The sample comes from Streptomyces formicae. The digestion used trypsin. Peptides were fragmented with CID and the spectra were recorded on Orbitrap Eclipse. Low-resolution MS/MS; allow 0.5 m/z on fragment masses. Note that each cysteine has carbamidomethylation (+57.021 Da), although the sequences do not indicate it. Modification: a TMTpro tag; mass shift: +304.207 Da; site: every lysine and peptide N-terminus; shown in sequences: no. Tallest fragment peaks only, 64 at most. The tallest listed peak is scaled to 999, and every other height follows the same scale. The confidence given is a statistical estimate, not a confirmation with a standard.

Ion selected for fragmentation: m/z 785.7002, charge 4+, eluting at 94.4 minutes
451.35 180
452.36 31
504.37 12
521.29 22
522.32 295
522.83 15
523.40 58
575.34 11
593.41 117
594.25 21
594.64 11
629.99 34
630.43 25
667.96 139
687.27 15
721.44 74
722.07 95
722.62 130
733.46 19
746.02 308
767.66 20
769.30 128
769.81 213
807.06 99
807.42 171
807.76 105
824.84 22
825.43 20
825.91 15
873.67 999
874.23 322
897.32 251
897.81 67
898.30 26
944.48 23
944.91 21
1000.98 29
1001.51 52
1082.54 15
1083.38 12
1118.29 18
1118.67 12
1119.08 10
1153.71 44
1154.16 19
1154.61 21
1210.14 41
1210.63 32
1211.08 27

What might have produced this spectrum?
VAPKEDGDLDPAALYAAIQAAK
Assignment confidence: confident

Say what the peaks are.
ion	m/z
y1	451.35
y2	522.32
y3	593.41
y4	721.44
b9^2+	767.66
b11^2+	873.67
b13^2+	944.48
b14^2+	1000.98
b17^2+	1153.71
b18^2+	1210.14
y12^2+ or b16^3+	746.02
y1 isotope	452.36
y3 isotope	594.25

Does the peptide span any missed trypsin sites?
The number of missed sites is 1: after K4.

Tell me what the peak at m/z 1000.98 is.
The peak at m/z 1000.98 is the ion b14^2+, which here means the first 14 residues (VAPKEDGDLDPAAL), charge 2+.

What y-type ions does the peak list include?
y1, y2, y3 and y4.